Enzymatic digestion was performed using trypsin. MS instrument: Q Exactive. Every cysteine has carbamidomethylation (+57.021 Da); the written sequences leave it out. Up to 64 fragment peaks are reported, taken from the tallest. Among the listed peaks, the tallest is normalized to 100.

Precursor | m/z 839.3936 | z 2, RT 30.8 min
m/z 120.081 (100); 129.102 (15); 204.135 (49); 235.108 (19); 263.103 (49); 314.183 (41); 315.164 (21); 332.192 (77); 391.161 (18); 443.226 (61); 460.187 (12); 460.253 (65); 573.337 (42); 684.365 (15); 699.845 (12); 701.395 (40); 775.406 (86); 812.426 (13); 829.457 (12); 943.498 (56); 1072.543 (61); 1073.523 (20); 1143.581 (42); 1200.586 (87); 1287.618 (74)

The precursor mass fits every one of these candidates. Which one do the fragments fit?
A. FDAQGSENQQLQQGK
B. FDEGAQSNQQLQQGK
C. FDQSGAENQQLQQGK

The answer is C, FDQSGAENQQLQQGK.

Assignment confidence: high, 99%
Matched peaks:
imm F	120.08
y11	1200.59
y3	332.19
y12	1287.62
y4	460.25
y4-NH3	443.23
y9	1072.54
y8	943.50
b2	263.10
y2	204.14
y10	1143.58
y5	573.34
y3-H2O	314.18
y6	701.40
y3-NH3	315.16
a2	235.11
b3	391.16
y6-NH3	684.37
y1-H2O	129.10
y7-NH3	812.43
y13-NH3++	699.85
y7	829.46
b4-H2O	460.19